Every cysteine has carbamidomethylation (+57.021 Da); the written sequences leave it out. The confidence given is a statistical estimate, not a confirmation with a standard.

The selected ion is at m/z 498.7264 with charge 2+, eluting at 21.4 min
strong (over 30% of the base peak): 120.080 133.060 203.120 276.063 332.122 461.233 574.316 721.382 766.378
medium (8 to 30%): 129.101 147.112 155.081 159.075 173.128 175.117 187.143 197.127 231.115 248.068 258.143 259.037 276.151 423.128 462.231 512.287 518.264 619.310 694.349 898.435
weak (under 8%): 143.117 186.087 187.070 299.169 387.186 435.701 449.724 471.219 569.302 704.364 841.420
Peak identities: 147.112 y1; 276.151 y2; 461.233 y4; 574.316 y5; 721.382 y6; 276.063 b2; 423.128 b3; 129.101 y1-H2O; 258.143 y2-H2O; 387.186 y3-NH3; 248.068 a2; 186.087 internal GQ; 299.169 internal LGQ; 120.080 immonium F
Leading candidate: DCFLGQEK
Confidence: 0.99
Precursor mass error: +0.0 ppm; Matched intensity: 50%; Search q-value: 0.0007; Precursor neutral mass: 995.438 Da; Order not shown by the fragments: D1-C2, G5-Q6

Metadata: Protein digestion was performed with trypsin. Fragmentation by HCD; spectra measured on Orbitrap Exploris 480.